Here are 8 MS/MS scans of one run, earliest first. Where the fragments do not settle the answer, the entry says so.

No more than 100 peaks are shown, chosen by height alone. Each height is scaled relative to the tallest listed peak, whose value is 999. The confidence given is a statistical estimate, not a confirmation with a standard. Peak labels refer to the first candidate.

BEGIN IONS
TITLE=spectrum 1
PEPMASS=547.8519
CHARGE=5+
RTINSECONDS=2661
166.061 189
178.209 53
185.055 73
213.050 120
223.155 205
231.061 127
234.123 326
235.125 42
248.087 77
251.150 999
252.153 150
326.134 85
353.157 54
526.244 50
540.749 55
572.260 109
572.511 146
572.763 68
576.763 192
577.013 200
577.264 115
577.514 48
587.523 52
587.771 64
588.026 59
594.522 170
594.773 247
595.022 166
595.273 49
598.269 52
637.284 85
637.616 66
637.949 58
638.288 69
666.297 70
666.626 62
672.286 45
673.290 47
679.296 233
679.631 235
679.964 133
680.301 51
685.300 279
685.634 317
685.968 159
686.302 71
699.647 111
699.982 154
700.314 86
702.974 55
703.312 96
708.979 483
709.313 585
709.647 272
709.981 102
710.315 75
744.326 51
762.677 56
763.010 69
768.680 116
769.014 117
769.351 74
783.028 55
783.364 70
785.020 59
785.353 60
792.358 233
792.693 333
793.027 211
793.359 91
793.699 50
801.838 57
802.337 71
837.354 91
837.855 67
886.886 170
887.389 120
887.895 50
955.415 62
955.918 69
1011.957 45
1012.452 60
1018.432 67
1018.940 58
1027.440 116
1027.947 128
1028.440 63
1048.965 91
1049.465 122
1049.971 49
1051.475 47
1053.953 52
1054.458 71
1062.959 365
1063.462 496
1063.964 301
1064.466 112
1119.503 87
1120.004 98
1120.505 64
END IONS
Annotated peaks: 251.150 -> b2 | 792.693 -> b21(3+) M+1 | 792.358 -> b21(3+) | 793.027 -> b21(3+) M+2 | 223.155 -> a2 | 252.153 -> b2 M+1 | 231.061 -> y2-17 | 769.014 -> b20(3+) M+1 | 768.680 -> b20(3+) | 793.359 -> b21(3+) M+3 | 248.087 -> y2 | 769.351 -> b20(3+) M+2 | 1012.452 -> b17(2+) M+1 | 353.157 -> internal HSGA | 1011.957 -> b17(2+) | 672.286 -> internal PESKDD
Interpretation: LHPESKDDK(+114.04)HGSYEDAVHSGALND [possible, 60%]; else LHPESK(+114.04)DDKHGSYEDAVHSGALND [unlikely, 30%]

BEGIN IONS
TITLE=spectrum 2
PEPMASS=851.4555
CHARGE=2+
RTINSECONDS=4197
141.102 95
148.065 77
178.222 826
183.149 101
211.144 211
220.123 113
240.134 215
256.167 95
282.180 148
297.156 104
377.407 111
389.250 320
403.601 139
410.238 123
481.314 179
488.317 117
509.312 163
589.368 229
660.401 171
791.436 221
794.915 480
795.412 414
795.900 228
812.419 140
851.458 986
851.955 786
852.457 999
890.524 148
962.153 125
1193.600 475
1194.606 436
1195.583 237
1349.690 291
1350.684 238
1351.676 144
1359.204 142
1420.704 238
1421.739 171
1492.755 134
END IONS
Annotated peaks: 852.457 -> prec(2+) M+2 | 851.458 -> prec(2+) | 851.955 -> prec(2+) M+1 | 794.915 -> y15(2+) | 1193.600 -> y10 | 1194.606 -> y10 M+1 | 795.412 -> y15(2+) M+1 | 389.250 -> y2 | 1349.690 -> y12 | 1420.704 -> y13 | 1350.684 -> y12 M+1 | 589.368 -> y4 | 791.436 -> y6 | 240.134 -> internal PAA | 211.144 -> b2 | 481.314 -> a6 | 660.401 -> y5 | 509.312 -> b6 | 890.524 -> y7 | 282.180 -> b3 | 1351.676 -> y12 M+2 | 410.238 -> b5 | 488.317 -> y3 | 297.156 -> internal PAAG | 183.149 -> a2
Interpretation: LPAAGVGDMVMATVK(+114.04)K [probable, 95%]

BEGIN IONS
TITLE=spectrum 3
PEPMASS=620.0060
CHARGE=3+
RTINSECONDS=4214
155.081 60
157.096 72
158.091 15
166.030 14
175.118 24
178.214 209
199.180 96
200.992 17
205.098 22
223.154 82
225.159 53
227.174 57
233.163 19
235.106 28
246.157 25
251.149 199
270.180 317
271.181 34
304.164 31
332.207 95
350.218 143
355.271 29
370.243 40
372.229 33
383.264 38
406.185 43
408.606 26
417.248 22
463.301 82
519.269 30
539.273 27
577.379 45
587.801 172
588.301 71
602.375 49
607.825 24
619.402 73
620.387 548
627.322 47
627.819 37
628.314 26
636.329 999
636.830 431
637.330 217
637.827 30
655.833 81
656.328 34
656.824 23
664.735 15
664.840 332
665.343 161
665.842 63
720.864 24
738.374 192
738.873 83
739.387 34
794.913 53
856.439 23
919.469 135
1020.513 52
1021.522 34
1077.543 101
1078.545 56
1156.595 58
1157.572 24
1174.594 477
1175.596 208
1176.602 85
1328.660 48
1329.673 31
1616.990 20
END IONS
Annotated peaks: 636.329 -> y11(2+) | 1174.594 -> y10 | 636.830 -> y11(2+) M+1 | 664.840 -> y12(2+) | 270.180 -> b3 | 637.330 -> y11(2+) M+2 | 1175.596 -> y10 M+1 | 738.374 -> y13(2+) | 587.801 -> y10(2+) | 665.343 -> y12(2+) M+1 | 919.469 -> y7 | 1077.543 -> y9 | 199.180 -> internal LL-28 | 1176.602 -> y10 M+2 | 738.873 -> y13(2+) M+1 | 655.833 -> y12-18(2+) | 157.096 -> b2 | 588.301 -> y10(2+) M+1 | 665.842 -> y12(2+) M+2 | 155.081 -> internal GP | 1156.595 -> y10-18 | 227.174 -> internal LL | 1078.545 -> y9 M+1 | 794.913 -> y14(2+) | 1020.513 -> y8 | 1328.660 -> y12 | 627.322 -> y11-18(2+) | 406.185 -> y3 | 383.264 -> b4 | 627.819 -> y11-18(2+) M+1 | 1021.522 -> y8 M+1 | 271.181 -> b3 M+1 | 1329.673 -> y12 M+1 | 637.827 -> y11(2+) M+3 | 519.269 -> y4 | 355.271 -> a4 | 539.273 -> y9(2+) | 246.157 -> y2 | 175.118 -> y1 | 1157.572 -> y10-17 | 205.098 -> internal FG | 158.091 -> y1-17
Interpretation: GVLLFGPPGTGK(+114.04)TLC(+57.02)AR [confident, 99%]

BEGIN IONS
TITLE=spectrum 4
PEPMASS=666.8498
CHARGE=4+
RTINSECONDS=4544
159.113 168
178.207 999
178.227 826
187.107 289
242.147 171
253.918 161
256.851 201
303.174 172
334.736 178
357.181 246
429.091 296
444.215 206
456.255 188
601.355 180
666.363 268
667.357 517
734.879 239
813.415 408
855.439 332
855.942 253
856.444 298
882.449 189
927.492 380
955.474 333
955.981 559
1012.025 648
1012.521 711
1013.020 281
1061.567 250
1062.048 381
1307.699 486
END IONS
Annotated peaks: 1012.521 -> y17(2+) M+1 | 1012.025 -> y17(2+) | 955.981 -> y16(2+) M+1 | 1307.699 -> y12 | 955.474 -> y16(2+) | 855.439 -> y14(2+) | 856.444 -> y14(2+) M+2 | 187.107 -> b2 | 1013.020 -> y17(2+) M+2 | 855.942 -> y14(2+) M+1 | 1061.567 -> y18(2+) | 159.113 -> a2
Interpretation: VSGGLEVLAEK(+114.04)C(+57.02)PNLTHLNLSGNK [probable, 85%]; else VSGGLEVLAEKC(+57.02)PNLTHLNLSGNK(+114.04) [unlikely, 5%]

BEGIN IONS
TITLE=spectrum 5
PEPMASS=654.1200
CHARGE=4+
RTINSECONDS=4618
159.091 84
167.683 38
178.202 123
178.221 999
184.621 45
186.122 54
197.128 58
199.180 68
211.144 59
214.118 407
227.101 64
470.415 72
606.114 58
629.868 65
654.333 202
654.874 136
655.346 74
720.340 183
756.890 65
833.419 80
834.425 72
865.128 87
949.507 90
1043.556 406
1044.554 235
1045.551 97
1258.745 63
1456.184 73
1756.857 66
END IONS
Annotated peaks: 214.118 -> b2 | 1043.556 -> y9 | 1044.554 -> y9 M+1 | 720.340 -> y6 | 1045.551 -> y9 M+2 | 833.419 -> y7 | 834.425 -> y7 M+1 | 186.122 -> a2
Interpretation: VNVPVIGGHAGK(+114.04)TIIPLISQC(+57.02)TPK [possible, 60%]; else another sequence or form [possible, 40%]

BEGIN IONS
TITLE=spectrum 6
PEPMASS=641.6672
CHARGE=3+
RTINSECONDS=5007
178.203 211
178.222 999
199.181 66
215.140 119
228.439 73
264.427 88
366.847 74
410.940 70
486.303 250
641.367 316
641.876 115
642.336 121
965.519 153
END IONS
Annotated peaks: 486.303 -> y3 | 965.519 -> y7 | 215.140 -> b2
Interpretation: ITSEAEDLVANFFPK(+114.04)K [possible, 55%]; else another sequence or form [possible, 45%]

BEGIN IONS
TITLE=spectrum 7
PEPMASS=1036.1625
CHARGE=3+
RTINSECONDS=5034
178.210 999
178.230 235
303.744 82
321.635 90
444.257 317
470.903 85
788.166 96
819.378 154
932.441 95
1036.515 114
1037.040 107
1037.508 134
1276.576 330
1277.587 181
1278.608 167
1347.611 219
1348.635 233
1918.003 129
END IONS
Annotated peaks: 1276.576 -> y12 | 444.257 -> y4 | 1347.611 -> y13 | 1277.587 -> y12 M+1 | 819.378 -> y7 | 932.441 -> y8
Interpretation: QGQSQNK(+114.04)EVLQEYIAGADTIMEDPATR [possible, 60%]; else another sequence or form [possible, 40%]

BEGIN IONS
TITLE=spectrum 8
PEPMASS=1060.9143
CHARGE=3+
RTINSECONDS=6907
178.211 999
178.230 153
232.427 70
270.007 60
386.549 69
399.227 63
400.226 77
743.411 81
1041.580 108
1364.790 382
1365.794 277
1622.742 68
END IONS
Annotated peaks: 1364.790 -> y12 | 1365.794 -> y12 M+1 | 1041.580 -> y9 | 743.411 -> y6 | 400.226 -> y3 | 399.227 -> b4
Interpretation: DIIGLAETGSGK(+114.04)TGAFALPILNALLETPQR [possible, 60%]; else another sequence or form [possible, 40%]

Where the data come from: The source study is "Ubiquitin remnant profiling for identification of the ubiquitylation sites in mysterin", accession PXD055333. Taxon: Homo sapiens. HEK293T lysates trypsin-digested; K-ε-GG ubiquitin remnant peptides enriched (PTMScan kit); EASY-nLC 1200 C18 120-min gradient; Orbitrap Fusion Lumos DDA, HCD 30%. Experimental condition: strain: HEK293T; material: cells; genotype: mysterin RING finger mutant (H4014N) overexpression; extract: K-ε-GG ubiquitin remnant peptide enrichment. Proteolysis: trypsin. MS instrument: Orbitrap Fusion Lumos | fragmentation: HCD.